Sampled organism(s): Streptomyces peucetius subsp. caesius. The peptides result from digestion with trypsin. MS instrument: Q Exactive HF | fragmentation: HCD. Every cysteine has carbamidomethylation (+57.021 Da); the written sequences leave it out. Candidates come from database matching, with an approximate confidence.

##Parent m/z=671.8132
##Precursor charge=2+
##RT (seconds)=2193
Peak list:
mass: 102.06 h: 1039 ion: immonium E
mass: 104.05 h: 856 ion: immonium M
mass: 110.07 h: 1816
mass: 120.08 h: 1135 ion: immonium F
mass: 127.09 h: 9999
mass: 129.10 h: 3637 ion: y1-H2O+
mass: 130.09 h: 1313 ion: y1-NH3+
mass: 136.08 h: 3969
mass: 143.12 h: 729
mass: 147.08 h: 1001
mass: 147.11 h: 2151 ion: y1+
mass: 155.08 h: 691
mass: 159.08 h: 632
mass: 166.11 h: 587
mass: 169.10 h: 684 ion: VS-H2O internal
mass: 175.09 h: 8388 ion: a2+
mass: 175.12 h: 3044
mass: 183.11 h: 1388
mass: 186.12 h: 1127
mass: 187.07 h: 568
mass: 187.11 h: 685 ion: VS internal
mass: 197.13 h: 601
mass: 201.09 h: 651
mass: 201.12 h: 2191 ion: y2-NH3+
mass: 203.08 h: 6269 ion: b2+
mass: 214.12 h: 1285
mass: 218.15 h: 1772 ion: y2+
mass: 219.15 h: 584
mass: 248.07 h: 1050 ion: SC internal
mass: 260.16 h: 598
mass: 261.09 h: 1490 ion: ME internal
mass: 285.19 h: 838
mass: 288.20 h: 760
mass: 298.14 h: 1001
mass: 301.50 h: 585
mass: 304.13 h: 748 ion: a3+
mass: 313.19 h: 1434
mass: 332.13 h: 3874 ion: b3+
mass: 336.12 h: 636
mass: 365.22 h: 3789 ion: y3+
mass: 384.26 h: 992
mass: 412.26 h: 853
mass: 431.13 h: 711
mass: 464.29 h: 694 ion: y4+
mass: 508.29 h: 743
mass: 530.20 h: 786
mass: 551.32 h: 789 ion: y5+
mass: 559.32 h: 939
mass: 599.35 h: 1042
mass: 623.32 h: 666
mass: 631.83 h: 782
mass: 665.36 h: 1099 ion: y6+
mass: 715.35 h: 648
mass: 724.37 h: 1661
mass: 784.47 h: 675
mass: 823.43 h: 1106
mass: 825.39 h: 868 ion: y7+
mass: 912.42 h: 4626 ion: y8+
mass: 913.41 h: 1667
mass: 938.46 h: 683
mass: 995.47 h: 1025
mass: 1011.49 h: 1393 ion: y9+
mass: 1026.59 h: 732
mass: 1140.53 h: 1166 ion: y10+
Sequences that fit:
- AMEVSCNSVFAK	secure
Chemical formula: C56H91N15O19S2
Calculated monoisotopic mass: 1341.6057 Da
Precursor error: +4.6 ppm
Matched intensity: 51%
Cleavages seen: 10 of 11
From protein: Penicillin-binding transpeptidase domain-containing protein (OGH68_18770, A0ABY6I9C5)
Observed mass: 1341.612 Da
Further peaks fit a co-eluting peptide: EGYGDVTDAVYR, 2+, precursor 672.81. Ions: y1+ = 175.12, b2+ = 187.07, y4+ = 508.29, y5+ = 623.32, y7+ = 823.43, y8+ = 938.46, y9+ = 995.47